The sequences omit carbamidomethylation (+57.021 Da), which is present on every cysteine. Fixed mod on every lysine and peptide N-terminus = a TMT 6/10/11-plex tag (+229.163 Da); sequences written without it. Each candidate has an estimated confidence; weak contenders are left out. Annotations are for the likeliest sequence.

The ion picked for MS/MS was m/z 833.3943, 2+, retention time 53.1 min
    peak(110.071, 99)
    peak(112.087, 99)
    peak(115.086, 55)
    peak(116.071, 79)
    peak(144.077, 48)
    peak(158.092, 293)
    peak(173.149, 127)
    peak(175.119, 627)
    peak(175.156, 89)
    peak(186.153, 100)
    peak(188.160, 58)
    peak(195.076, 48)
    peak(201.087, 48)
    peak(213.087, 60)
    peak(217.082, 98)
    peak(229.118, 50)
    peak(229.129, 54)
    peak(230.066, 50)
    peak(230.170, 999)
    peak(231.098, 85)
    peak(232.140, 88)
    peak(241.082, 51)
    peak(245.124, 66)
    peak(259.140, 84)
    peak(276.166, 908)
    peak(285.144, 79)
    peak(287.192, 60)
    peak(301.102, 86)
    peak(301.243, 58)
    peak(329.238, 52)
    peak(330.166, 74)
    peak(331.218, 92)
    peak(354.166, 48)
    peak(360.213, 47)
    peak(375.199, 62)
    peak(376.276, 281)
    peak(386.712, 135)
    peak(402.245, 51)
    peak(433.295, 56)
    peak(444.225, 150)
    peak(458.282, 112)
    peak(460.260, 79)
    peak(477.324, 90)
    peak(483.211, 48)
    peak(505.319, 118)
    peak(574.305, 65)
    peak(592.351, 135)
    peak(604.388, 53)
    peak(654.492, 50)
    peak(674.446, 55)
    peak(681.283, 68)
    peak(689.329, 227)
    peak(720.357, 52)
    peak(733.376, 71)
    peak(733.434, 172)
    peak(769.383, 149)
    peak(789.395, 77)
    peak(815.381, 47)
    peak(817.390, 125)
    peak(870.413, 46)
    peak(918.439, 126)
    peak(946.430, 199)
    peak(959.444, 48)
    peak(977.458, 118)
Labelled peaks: 175.119 = y1+ +R, 276.166 = y2+ +T, 720.357 = y6+, 977.458 = y8+ +QE, 331.218 = b1+ +T, 460.260 = b2+ +E, 574.305 = b3+ +N, 689.329 = b4+ +D, 817.390 = b5+ +Q, 946.430 = b6+ +E, 158.092 = y1-NH3+, 259.140 = y2-NH3+, 959.444 = y8-H2O+, 789.395 = a5+, 918.439 = a6+, 330.166 = int(EIS), 112.087 = imm R-NH3, 230.170 = whole tag
Suggested sequence: TENDQEISEDTR (prob. 0.99)
Theoretical neutral mass: 1664.7692 Da
Intensity explained: 53%
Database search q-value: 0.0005
Source protein: Zinc finger protein 3 (ZNF3, P17036)
Protein's organism: Homo sapiens
Measured neutral mass: 1664.774 Da
Stretches of unproven order: I7-D10

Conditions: The biological material was derived from Homo sapiens. Sample conditions: strain: KKU-055; material: biliary tract cancer cells; extract: whole proteome. Protease for the digest: trypsin. MS used: Q Exactive.